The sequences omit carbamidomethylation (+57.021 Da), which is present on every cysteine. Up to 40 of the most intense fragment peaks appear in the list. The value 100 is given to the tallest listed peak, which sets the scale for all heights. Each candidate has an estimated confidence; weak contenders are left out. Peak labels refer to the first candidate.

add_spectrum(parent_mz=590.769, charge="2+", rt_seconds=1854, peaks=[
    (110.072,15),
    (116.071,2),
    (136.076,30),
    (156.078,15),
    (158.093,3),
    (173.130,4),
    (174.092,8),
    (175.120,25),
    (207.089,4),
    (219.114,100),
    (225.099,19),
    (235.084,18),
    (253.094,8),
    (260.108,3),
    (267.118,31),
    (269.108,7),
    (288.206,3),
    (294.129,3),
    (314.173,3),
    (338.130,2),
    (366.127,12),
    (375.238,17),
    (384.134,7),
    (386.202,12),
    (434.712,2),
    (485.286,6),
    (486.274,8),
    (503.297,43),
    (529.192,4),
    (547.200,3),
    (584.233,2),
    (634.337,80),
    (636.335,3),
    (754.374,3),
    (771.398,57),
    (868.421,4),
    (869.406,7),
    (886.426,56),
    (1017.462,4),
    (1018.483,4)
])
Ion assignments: y5+ 634.337 | y6+ 771.398 | y7+ 886.426 | y4+ 503.297 | a2+ 267.118 | immonium Y 136.076 | y1+ 175.120 | N[+0.9840]H-CO internal 225.099 | y3+ 375.238 | immonium H 110.072 | y6++ 386.202 | y4-NH3+ 486.274 | N[+0.9840]H internal 253.094 | y7-NH3+ 869.406 | MN[+0.9840]H internal 384.134 | HM internal 269.108 | y4-H2O+ 485.286 | y8+ 1017.462 | b4-H2O+ 529.192 | y7-H2O+ 868.421 | y6-NH3+ 754.374 | b4+ 547.200 | y2+ 288.206 | MQ internal 260.108 | y1-NH3+ 158.093 | y7-H2O++ 434.712
Best candidate: YMN[+0.9840]HMQSLR
Conf.: very strong, 99%
PTMs: deamidation on N3; Chemical formula: C49H77N15O15S2; Monoisotopic mass: 1179.5165 Da; Explained intensity: 71%; Bond coverage: 8 of 8; Organism: Homo sapiens; Neutral mass: 1179.523 Da; Stretches of unproven order: none

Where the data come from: Species sampled: Homo sapiens. Digestion protease: trypsin. Spectra were acquired by HCD fragmentation.